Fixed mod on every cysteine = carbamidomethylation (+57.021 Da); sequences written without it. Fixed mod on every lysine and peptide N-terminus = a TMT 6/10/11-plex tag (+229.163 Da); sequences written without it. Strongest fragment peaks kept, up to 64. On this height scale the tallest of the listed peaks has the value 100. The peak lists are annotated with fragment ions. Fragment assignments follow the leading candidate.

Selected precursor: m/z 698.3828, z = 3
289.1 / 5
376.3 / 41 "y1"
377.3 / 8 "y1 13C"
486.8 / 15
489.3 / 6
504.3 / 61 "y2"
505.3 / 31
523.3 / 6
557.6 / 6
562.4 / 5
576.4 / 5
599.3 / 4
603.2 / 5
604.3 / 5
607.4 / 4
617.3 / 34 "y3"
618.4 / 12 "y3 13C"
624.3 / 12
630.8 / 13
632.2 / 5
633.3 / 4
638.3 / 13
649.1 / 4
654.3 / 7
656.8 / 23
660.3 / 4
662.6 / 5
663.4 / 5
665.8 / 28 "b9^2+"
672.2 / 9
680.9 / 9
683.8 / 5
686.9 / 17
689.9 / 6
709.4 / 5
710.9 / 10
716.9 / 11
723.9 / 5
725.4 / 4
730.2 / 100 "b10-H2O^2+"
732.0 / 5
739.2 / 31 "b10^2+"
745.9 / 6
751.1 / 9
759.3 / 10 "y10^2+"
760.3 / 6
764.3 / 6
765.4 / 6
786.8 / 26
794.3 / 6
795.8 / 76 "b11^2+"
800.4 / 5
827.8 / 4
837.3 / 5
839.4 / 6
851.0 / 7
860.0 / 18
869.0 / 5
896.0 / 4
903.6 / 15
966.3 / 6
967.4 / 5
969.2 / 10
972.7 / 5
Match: PYSFIEFDTFIQK
Chance of being right: 99%
Chemical formula: C96[13C]8H151N17[15N]2O26
Precursor error: -1.0 ppm
Explained intensity: 48%
Bond coverage: 5 of 12
Organism: Homo sapiens
Neutral mass: 2092.127 Da
Order taken from the database: P1-S3, F4-T9

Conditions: The sample derives from Homo sapiens. Recorded for this sample: material: cells (streptavidin-enriched proximity-labeled proteins); genotype: doxycycline-inducible AT1R-APEX overexpression; extract: biotin-streptavidin enrichment; method: TMT multiplexed labeling, Orbitrap. Protein digestion was performed with trypsin. Fragment ions were generated by CID. Fragment masses are of low resolution, good to about 0.5 m/z.